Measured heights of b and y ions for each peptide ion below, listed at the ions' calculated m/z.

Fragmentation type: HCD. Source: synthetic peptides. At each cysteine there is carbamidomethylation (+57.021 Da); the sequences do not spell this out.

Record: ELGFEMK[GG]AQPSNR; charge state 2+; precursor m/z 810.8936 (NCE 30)
175.119 ... 4 "y1"
243.134 ... 4 "b2"
289.162 ... 3 "y2"
300.155 ... 8 "b3"
376.194 ... 4 "y3"
447.224 ... 3 "b4"
457.744 ... 2 "y7++"
473.247 ... 100 "y4"
523.264 ... 5 "y8++"
576.266 ... 4 "b5"
587.785 ... 2 "y9++"
601.305 ... 24 "y5"
661.320 ... 3 "y10++"
672.342 ... 46 "y6"
689.830 ... 6 "y11++"
746.372 ... 2 "y12++"
914.480 ... 26 "y7"
949.445 ... 3 "b7"
1020.482 ... 3 "b8"
1045.521 ... 24 "y8"
1148.541 ... 4 "b9"
1174.563 ... 19 "y9"
1321.632 ... 2 "y10"
1378.653 ... 8 "y11"

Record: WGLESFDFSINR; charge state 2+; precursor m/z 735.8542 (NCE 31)
175.119 ... 8 "y1"
244.108 ... 62 "b2"
289.162 ... 10 "y2"
357.192 ... 17 "b3"
402.246 ... 5 "y3"
486.235 ... 9 "b4"
489.278 ... 23 "y4"
636.346 ... 52 "y5"
751.373 ... 45 "y6"
835.362 ... 2 "b7"
898.442 ... 48 "y7"
985.474 ... 100 "y8"
1114.516 ... 62 "y9"
1227.600 ... 19 "y10"
1284.622 ... 46 "y11"

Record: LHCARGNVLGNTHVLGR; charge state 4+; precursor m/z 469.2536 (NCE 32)
175.119 ... 23 "y1"
232.140 ... 13 "y2"
251.150 ... 53 "b2"
285.159 ... 2 "y8+++"
291.180 ... 29 "y5++"
341.703 ... 13 "y6++"
345.224 ... 68 "y3"
398.725 ... 5 "y7++"
405.195 ... 5 "b7++"
411.181 ... 6 "b3"
427.236 ... 11 "y8++"
444.293 ... 100 "y4"
454.730 ... 18 "b8++"
477.574 ... 3 "b13+++"
483.778 ... 10 "y9++"
488.611 ... 15 "y14+++"
511.272 ... 6 "b9++"
539.782 ... 8 "b10++"
541.955 ... 90 "y15+++"
548.291 ... 2 "b15+++"
581.352 ... 37 "y5"
587.641 ... 35 "y16+++"
596.804 ... 15 "b11++"
638.319 ... 3 "b5"
647.328 ... 13 "b12++"
682.399 ... 6 "y6"
796.442 ... 3 "y7"
812.428 ... 6 "y15++"
853.464 ... 23 "y8"
908.452 ... 3 "b8"
966.548 ... 3 "y9"
1078.557 ... 2 "b10"

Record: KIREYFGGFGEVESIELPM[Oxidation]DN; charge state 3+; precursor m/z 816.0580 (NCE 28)
133.061 ... 37 "y1"
248.088 ... 14 "y2"
395.123 ... 7 "y3"
492.176 ... 100 "y4"
605.260 ... 8 "y5"
642.822 ... 14 "b11++"
692.356 ... 14 "b12++"
756.878 ... 15 "b13++"
800.394 ... 14 "b14++"
837.462 ... 7 "b6"
856.936 ... 13 "b15++"
921.457 ... 50 "b16++"
977.999 ... 40 "b17++"
1098.573 ... 6 "b9"
1100.043 ... 9 "b19++"
1157.557 ... 9 "b20++"

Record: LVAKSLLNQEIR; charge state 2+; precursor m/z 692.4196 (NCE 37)
175.119 ... 23 "y1"
213.160 ... 33 "b2"
284.197 ... 4 "b3"
288.203 ... 22 "y2"
412.292 ... 2 "b4"
417.246 ... 4 "y3"
499.324 ... 5 "b5"
545.304 ... 5 "y4"
550.825 ... 9 "y9++"
586.343 ... 4 "y10++"
612.408 ... 1 "b6"
635.878 ... 2 "y11++"
659.347 ... 21 "y5"
772.431 ... 37 "y6"
885.515 ... 31 "y7"
972.547 ... 100 "y8"
1100.642 ... 24 "y9"
1171.679 ... 41 "y10"
1270.748 ... 2 "y11"

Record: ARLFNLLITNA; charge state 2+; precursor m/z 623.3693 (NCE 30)
204.098 ... 31 "y2"
305.146 ... 29 "y3"
341.230 ... 3 "b3"
358.216 ... 15 "b6++"
414.758 ... 16 "b7++"
418.230 ... 3 "y4"
471.300 ... 3 "b8++"
521.824 ... 11 "b9++"
602.341 ... 13 "b5"
715.425 ... 60 "b6"
828.509 ... 100 "b7"
941.593 ... 59 "b8"
1042.641 ... 20 "b9"

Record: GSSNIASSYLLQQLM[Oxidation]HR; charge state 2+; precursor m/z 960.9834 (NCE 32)
145.061 ... 17 "b2"
175.119 ... 37 "y1"
312.178 ... 34 "y2"
346.136 ... 49 "b4"
459.220 ... 68 "b5"
530.257 ... 20 "b6"
572.297 ... 25 "y4"
609.327 ... 3 "y9++"
617.289 ... 9 "b7"
652.843 ... 4 "y10++"
696.359 ... 17 "y11++"
700.356 ... 42 "y5"
704.321 ... 4 "b8"
731.877 ... 22 "y12++"
788.419 ... 5 "y13++"
828.414 ... 68 "y6"
845.441 ... 8 "y14++"
867.384 ... 4 "b9"
941.499 ... 64 "y7"
1054.583 ... 59 "y8"
1217.646 ... 38 "y9"
1221.611 ... 3 "b12"
1304.678 ... 46 "y10"
1391.710 ... 89 "y11"
1462.754 ... 100 "b14"
1575.831 ... 5 "y13"
1609.789 ... 4 "b15"

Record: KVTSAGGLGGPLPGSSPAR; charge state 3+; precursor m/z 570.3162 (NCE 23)
329.218 ... 1 "b3"
336.177 ... 74 "y7++"
343.209 ... 1 "y3"
386.222 ... 2 "b9++"
414.732 ... 6 "b10++"
430.241 ... 2 "y4"
441.246 ... 7 "y9++"
463.259 ... 15 "b11++"
469.756 ... 2 "y10++"
498.267 ... 1 "y11++"
517.273 ... 4 "y5"
519.801 ... 9 "b12++"
568.327 ... 2 "b13++"
574.294 ... 9 "y6"
601.330 ... 2 "b7"
671.347 ... 100 "y7"
714.414 ... 4 "b8"
771.436 ... 3 "b9"
784.431 ... 2 "y8"
828.457 ... 24 "b10"
881.484 ... 4 "y9"
925.510 ... 1 "b11"
1038.594 ... 27 "b12"

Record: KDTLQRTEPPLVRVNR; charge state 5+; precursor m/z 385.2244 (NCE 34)
173.092 ... 2 "b3++"
175.119 ... 100 "y1"
215.138 ... 4 "y5+++"
244.129 ... 15 "b2"
272.669 ... 4 "y4++"
289.162 ... 4 "y2"
317.535 ... 4 "y8+++"
322.204 ... 33 "y5++"
345.177 ... 16 "b3"
357.193 ... 3 "b9+++"
371.714 ... 5 "b6++"
378.746 ... 59 "y6++"
388.230 ... 10 "y3"
422.238 ... 7 "b7++"
427.272 ... 92 "y7++"
475.798 ... 10 "y8++"
486.759 ... 23 "b8++"
488.951 ... 6 "y12+++"
535.285 ... 6 "b9++"
544.331 ... 4 "y4"

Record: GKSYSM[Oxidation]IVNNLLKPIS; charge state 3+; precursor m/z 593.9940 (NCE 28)
106.050 ... 36 "y1"
186.124 ... 23 "b2"
219.134 ... 5 "y2"
273.156 ... 2 "b3"
279.186 ... 1 "y5++"
316.187 ... 99 "y3"
335.647 ... 17 "b6++"
335.729 ... 3 "y6++"
392.189 ... 17 "b7++"
392.750 ... 1 "y7++"
436.219 ... 6 "b4"
441.723 ... 8 "b8++"
444.282 ... 49 "y4"
449.771 ... 4 "y8++"
498.745 ... 6 "b9++"
523.251 ... 5 "b5"
555.766 ... 26 "b10++"
557.366 ... 100 "y5"
612.308 ... 23 "b11++"
668.850 ... 2 "b12++"
670.286 ... 44 "b6"
670.450 ... 19 "y6"
732.898 ... 3 "b13++"
781.424 ... 8 "b14++"
783.371 ... 59 "b7"
784.493 ... 13 "y7"
837.966 ... 11 "b15++"
882.439 ... 18 "b8"
898.536 ... 35 "y8"
996.482 ... 7 "b9"
997.604 ... 2 "y9"
1110.525 ... 14 "b10"
1223.609 ... 4 "b11"
1336.693 ... 9 "b12"

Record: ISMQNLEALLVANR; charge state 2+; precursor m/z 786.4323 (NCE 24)
175.119 ... 5 "y1"
201.123 ... 7 "b2"
289.162 ... 15 "y2"
332.164 ... 2 "b3"
360.199 ... 72 "y3"
459.267 ... 48 "y4"
460.222 ... 11 "b4"
572.352 ... 47 "y5"
574.265 ... 20 "b5"
620.854 ... 16 "y11++"
685.436 ... 34 "y6"
686.374 ... 24 "y12++"
687.349 ... 19 "b6"
729.890 ... 7 "y13++"
756.473 ... 59 "y7"
816.392 ... 10 "b7"
885.515 ... 100 "y8"
887.429 ... 14 "b8"
998.599 ... 36 "y9"
1000.513 ... 16 "b9"
1112.642 ... 47 "y10"
1212.666 ... 10 "b11"
1240.701 ... 15 "y11"
1283.703 ... 1 "b12"
1371.741 ... 4 "y12"
1458.773 ... 3 "y13"

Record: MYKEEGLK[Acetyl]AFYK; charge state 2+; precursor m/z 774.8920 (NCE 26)
147.113 ... 19 "y1"
295.111 ... 14 "b2"
310.176 ... 32 "y2"
423.206 ... 5 "b3"
457.245 ... 20 "y3"
528.282 ... 27 "y4"
552.249 ... 27 "b4"
627.840 ... 100 "y10++"
681.291 ... 20 "b5"
698.387 ... 17 "y5"
709.372 ... 31 "y11++"
811.471 ... 5 "y6"
868.493 ... 42 "y7"
997.535 ... 50 "y8"
1021.502 ... 7 "b8"
1092.539 ... 4 "b9"
1126.578 ... 76 "y9"
1239.608 ... 14 "b10"
1254.673 ... 23 "y10"
1402.671 ... 4 "b11"

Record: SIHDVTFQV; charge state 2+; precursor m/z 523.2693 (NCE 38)
118.086 ... 31 "y1"
201.123 ... 2 "b2"
246.145 ... 5 "y2"
327.166 ... 2 "b6++"
338.182 ... 40 "b3"
453.209 ... 100 "b4"
552.278 ... 46 "b5"
653.325 ... 41 "b6"
800.394 ... 5 "b7"